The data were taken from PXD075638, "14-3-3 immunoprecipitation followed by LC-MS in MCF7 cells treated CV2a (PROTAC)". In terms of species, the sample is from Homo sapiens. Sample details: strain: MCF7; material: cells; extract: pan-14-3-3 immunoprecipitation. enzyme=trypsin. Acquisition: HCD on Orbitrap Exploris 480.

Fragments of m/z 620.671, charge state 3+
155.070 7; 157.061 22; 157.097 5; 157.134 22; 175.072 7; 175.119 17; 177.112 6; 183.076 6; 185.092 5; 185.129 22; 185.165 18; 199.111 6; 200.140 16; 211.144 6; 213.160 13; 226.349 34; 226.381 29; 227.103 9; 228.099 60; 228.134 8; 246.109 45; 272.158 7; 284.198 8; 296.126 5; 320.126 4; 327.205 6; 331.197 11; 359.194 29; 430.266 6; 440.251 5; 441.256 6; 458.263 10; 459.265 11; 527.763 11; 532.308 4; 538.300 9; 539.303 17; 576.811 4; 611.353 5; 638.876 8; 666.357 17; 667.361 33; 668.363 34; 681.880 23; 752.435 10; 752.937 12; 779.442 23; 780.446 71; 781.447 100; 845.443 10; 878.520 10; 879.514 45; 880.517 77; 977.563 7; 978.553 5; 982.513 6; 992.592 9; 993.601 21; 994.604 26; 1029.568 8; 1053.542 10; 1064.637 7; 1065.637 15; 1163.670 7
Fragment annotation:
y5 611.353
y8 +FSH 982.513
y9 +A 1053.542
y10++ +V 576.811
y12++ +PL 681.880
b2 +LA 185.129
b3 +S 272.158
a2 157.134
Proposed peptide: LASPEPLVAFSHHVLDK
Match probability: 0.90
Modified residues: none
Monoisotopic mass: 1858.9941 Da
Share of listed intensity explained: 9%
Backbone bonds with an ion: 7 of 16
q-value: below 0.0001
Protein's organism: Homo sapiens
Measured neutral mass: 1858.991 Da